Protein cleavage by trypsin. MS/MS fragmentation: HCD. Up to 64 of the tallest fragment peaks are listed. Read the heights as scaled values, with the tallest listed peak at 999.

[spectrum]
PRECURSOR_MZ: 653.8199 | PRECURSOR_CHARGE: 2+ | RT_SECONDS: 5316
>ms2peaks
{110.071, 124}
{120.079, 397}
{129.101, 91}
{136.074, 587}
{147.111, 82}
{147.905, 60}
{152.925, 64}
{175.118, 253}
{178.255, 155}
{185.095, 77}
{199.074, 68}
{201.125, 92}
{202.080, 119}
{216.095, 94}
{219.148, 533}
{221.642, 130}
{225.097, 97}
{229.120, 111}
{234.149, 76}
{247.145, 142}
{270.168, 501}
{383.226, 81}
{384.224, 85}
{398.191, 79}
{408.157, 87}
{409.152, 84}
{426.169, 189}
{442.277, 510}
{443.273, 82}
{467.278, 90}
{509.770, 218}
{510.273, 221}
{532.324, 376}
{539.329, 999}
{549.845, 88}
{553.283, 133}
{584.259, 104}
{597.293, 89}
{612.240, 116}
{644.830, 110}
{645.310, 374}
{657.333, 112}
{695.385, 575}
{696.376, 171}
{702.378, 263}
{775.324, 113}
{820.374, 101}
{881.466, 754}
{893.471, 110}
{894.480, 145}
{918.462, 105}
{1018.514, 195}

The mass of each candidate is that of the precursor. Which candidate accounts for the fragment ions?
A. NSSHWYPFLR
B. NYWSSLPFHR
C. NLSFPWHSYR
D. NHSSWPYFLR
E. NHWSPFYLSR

Choice A, NSSHWYPFLR.

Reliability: high
What each peak is: imm(H) at 110.07, imm(F) at 120.08, imm(Y) at 136.07, y1 at 175.12, b2 at 202.08, internal SH at 225.10, b4-H2O at 408.16, b4-NH3 at 409.15, b4 at 426.17, y7++ at 509.77, y7++ 13C at 510.27, y4 at 532.32, y8++ at 553.28, internal HWYP at 584.26, prec-NH3++ at 645.31, y5 at 695.39, b6 at 775.32, y6 at 881.47, y7 at 1018.51